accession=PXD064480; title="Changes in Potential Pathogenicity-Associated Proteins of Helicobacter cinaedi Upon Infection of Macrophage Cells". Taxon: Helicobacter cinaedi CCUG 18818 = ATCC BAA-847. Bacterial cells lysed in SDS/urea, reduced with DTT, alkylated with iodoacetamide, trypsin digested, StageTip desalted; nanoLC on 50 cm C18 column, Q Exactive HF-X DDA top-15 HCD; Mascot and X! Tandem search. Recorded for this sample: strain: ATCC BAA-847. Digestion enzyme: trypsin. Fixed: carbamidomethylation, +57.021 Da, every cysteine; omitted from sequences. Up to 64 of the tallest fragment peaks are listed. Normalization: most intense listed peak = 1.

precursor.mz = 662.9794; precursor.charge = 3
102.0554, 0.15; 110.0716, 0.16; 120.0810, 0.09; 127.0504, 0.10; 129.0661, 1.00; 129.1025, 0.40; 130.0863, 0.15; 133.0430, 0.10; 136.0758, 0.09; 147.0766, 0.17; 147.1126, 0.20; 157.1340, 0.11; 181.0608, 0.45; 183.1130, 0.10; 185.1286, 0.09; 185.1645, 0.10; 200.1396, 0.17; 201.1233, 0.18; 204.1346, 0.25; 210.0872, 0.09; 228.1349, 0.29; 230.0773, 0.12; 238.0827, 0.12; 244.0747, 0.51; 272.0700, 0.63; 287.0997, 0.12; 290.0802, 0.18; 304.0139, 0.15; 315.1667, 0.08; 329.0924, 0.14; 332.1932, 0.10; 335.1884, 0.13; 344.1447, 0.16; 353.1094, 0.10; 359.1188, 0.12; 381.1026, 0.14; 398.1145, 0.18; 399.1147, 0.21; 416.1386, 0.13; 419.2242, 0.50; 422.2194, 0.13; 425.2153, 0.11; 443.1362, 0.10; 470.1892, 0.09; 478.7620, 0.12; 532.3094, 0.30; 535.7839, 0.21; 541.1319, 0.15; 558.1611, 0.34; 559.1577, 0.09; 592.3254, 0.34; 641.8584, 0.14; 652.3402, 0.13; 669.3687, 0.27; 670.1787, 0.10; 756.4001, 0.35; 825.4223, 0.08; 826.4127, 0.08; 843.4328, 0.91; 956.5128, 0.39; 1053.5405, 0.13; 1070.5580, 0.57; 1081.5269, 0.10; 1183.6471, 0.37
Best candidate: ECGNDEVLNLSSHLSQGK (very strong)
Modifications: only the fixed ones
Formula: C80H131N25O32S
Explained intensity: 69%
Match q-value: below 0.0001
Neutral mass: 1985.916 Da
Residues the ladder does not order: E1-C2, G3-E6
What each peak is: a1 at 102.06, H immonium at 110.07, y1-18 at 129.10, y1-17 at 130.09, C(cam) immonium at 133.04, y1 at 147.11, int LS-18 at 183.11, int LN-28 at 200.14, int LS at 201.12, y2 at 204.13, int LN at 228.13, int ND at 230.08, b2-18 at 272.07, int GND at 287.10, b2 at 290.08, y3-17 at 315.17, b3-18 at 329.09, y3 at 332.19, y6^2 at 335.19, int DEV at 344.14, int NDE at 359.12, int GNDE at 416.14, y4 at 419.22, y8^2 at 422.22, int LSSH at 425.22, b4-18 at 443.14, y9^2 at 478.76, y5 at 532.31, y10^2 at 535.78, b5-18 at 558.16, y11^2 at 592.33, y12^2 at 641.86, y6-17 at 652.34, y6 at 669.37, y7 at 756.40, y8-18 at 825.42, y8-17 at 826.41, y8 at 843.43, y9 at 956.51, y10-17 at 1053.54, y10 at 1070.56, y11 at 1183.65